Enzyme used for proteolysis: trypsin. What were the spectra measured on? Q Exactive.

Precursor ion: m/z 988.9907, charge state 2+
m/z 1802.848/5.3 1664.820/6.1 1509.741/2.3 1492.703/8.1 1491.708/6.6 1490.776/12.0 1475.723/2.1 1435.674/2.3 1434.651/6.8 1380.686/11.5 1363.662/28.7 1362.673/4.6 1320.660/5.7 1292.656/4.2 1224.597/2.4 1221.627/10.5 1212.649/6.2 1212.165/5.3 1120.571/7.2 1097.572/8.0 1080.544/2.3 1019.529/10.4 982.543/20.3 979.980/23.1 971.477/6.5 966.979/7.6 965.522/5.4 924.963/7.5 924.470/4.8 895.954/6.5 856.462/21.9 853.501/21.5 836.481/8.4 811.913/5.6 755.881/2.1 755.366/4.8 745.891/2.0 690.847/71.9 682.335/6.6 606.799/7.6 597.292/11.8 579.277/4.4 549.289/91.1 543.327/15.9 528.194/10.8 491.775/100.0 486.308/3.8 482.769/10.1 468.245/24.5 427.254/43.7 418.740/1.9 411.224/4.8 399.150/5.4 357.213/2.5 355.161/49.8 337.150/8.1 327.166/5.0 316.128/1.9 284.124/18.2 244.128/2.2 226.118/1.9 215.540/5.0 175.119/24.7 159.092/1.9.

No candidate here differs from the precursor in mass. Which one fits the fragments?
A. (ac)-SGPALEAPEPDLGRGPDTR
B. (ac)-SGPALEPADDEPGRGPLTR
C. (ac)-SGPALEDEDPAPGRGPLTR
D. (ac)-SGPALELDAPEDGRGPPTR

The peptide is (ac)-SGPALEPADDEPGRGPLTR (B).

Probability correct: 99%
Fragment assignments: 175.119 y1 | 226.118 int GPA | 284.124 b3 | 327.166 a4 | 337.150 b4-H2O | 355.161 b4 | 399.150 int PADD | 411.224 int PALE | 468.245 b5 | 482.769 y9-H2O++ | 486.308 y4 | 491.775 y9++ | 528.194 int PADDE | 543.327 y5 | 549.289 y10++ | 579.277 b6-H2O | 597.292 b6 | 606.799 y11++ | 682.335 y13-NH3++ | 690.847 y13++ | 755.366 y14++ | 811.913 y15++ | 836.481 y8-NH3 | 853.501 y8 | 895.954 y17++ | 924.470 y18++ | 965.522 y9-NH3 | 979.980 p-H2O++ | 982.543 y9 | 1080.544 y10-NH3 | 1097.572 y10 | 1362.673 y13-H2O | 1363.662 y13-NH3 | 1380.686 y13 | 1434.651 b14 | 1491.708 y14-H2O | 1492.703 y14-NH3 | 1509.741 y14 | 1802.848 b18